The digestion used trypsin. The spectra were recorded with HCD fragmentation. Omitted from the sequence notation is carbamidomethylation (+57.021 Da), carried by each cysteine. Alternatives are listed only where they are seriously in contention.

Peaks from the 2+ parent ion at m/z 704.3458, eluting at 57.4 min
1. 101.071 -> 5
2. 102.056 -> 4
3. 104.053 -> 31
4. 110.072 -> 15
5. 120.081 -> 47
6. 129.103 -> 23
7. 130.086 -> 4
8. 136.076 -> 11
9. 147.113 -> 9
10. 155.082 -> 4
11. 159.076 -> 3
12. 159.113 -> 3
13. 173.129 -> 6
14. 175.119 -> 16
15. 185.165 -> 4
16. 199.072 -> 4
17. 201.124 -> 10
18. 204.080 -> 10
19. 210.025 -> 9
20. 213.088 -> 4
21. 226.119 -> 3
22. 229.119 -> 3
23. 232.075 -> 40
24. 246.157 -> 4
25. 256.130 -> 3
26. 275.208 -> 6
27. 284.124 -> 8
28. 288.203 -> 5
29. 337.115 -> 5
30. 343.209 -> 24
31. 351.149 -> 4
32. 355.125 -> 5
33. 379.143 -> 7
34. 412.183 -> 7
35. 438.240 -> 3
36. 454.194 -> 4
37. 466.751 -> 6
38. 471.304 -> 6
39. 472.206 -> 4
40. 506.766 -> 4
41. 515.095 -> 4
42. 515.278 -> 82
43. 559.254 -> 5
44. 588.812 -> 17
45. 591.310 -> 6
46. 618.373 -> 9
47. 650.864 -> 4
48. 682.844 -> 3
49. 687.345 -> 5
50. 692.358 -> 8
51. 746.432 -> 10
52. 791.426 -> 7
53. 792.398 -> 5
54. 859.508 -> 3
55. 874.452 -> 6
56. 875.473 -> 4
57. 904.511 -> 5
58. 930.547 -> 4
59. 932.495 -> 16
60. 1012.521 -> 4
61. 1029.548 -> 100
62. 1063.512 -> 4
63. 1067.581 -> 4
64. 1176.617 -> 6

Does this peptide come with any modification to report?
Yes, modified as follows: carbamylation on the N-terminus.

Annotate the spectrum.
y1 = 175.119, y2 = 246.157, y3 = 343.209, y4 = 471.304, y5 = 618.373, y6 = 746.432, y7 = 875.473, y7²⁺ = 438.240, y8 = 932.495, y8²⁺ = 466.751, y9 = 1029.548, y9²⁺ = 515.278, y10 = 1176.617, y10²⁺ = 588.812, b2 = 232.075, b3 = 379.143, y9-NH3 = 1012.521, y9-NH3²⁺ = 506.766, a2 = 204.080, a3 = 351.149, PG internal = 155.082, PGE internal = 284.124, PGEQ internal = 412.183, PGEQF internal = 559.254, PGEQFK internal = 687.345, imm(Q) = 101.071, imm(E) = 102.056, imm(M) = 104.053, imm(F) = 120.081

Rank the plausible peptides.
(carb)-GMFPGEQFKPAR
Confidence: very strong, 99%

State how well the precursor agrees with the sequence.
+0.4 ppm, based on a calculated m/z of 704.3455.

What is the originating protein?
1-acyl-sn-glycerol-3-phosphate acyltransferase gamma (AGPAT3, Q9NRZ7), residues 292 to 303.